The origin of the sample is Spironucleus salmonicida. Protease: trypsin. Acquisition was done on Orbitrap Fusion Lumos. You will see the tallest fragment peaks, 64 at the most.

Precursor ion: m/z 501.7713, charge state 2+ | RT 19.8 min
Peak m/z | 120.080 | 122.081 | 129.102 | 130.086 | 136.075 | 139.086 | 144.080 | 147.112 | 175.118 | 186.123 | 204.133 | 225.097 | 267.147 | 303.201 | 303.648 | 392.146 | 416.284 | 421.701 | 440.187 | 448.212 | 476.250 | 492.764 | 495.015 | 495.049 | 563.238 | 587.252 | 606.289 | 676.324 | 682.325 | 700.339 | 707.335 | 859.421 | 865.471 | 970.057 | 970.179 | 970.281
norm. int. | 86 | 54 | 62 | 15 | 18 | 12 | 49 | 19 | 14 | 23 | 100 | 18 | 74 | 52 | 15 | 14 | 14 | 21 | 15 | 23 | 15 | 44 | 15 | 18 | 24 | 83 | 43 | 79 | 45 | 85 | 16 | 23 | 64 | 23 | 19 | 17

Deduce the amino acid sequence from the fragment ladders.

With a charge of 2+, the precursor at m/z 501.7713 amounts to 1001.528 Da as a neutral molecule.

Starting from water plus a proton (19.018), the y series reads from the C-terminus:
y1 147.112: +128.094 = K
y2 204.133: +57.021 = G
y3 303.201: +99.068 = V
y4 416.284: +113.083 = L/I
y ion 865.471: +449.187 = an unassigned stretch
Last y ion to whole peptide (MH+): 137.06 = H

The b ions, taken from the N-terminus, build up from a proton (1.007):
b2 225.097: +224.090 = maybe H + S; order not shown
b4 440.187: +215.090 = maybe N + T, or Q + S; order not shown
b5 587.252: +147.065 = F
b6 700.339: +113.087 = L/I
From the last b ion to the whole peptide (MH+ - H2O): 284.19 = maybe K + R; order not shown

Joining the ladders at b 225.097 and y 865.471: 87.03 = S

Reading, N- to C-terminus: HS<gap 215.090>FLVGK (unresolved stretches are given as masses). Mass does not tell L from I, so L stands for either.

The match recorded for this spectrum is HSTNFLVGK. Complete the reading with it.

The gap of 215.090 is TN, calculated 215.091.
Whole peptide: calculated 1001.529 Da, measured 1001.528.

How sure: 0.99
Fragment assignments:
| m/z | ion |
|---|---|
| 204.133 | y(2) |
| 120.080 | immonium F |
| 700.339 | b(6) |
| 587.252 | b(5) |
| 865.471 | y(8) |
| 129.102 | y(1)-H2O |
| 303.201 | y(3) |
| 682.325 | b(6)-H2O |
| 492.764 | precursor-H2O 2+ |
| 186.123 | y(2)-H2O |
| 147.112 | y(1) |
| 225.097 | b(2) |
| 476.250 | internal-TNFL |
| 130.086 | y(1)-NH3 |
| 440.187 | b(4) |
| 416.284 | y(4) |